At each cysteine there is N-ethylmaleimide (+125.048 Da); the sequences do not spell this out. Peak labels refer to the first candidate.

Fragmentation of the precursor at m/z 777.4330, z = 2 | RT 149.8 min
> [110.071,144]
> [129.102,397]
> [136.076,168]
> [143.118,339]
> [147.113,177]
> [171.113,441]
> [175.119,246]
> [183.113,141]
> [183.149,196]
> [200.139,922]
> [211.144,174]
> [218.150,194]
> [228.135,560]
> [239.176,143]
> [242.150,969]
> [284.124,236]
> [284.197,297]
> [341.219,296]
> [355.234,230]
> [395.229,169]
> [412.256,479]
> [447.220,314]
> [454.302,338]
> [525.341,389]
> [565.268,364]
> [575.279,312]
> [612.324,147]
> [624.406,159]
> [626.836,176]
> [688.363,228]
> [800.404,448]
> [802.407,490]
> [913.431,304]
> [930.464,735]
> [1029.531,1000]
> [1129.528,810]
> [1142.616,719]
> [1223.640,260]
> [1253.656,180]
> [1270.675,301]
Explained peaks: 147.113 (y1 +K); 218.150 (y2 +A); 447.220 (y4 +ND); 575.279 (y5 +Q); 688.363 (y6 +I); 802.407 (y7 +N); 930.464 (y8 +Q); 1029.531 (y9 +V); 1142.616 (y10 +L); 1270.675 (y11 +Q); 171.113 (b2 +AV); 284.197 (b3 +I); 412.256 (b4 +Q); 525.341 (b5 +L); 624.406 (b6 +V); 129.102 (y1-H2O); 200.139 (y2-H2O); 913.431 (y8-NH3); 1253.656 (y11-NH3); 626.836 (y11-H2O++); 395.229 (b4-NH3); 143.118 (a2); 228.135 (int(VQ)); 242.150 (int(IQ)); 341.219 (int(VIQ)); 355.234 (int(IQL)); 454.302 (int(VIQL))
Candidate: AVIQLVQNIQNDAK (99%)
Calculated monoisotopic mass: 1552.8573 Da | Precursor error: -3.8 ppm | Explained intensity: 76% | Backbone bonds with an ion: 11 of 13 | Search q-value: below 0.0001 | Protein: Polynucleotide 5'-hydroxyl-kinase NOL9 (CG8414, A1ZA92) | Location: 722-735 | Species: Drosophila melanogaster | Neutral mass: 1552.851 Da

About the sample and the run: The origin of the sample is Drosophila melanogaster. Experimental condition: strain: S2R+; material: cells; genotype: control knockdown (lacZ dsRNA). Proteolysis: trypsin. Fragment spectra were generated by HCD and measured on Q Exactive Plus.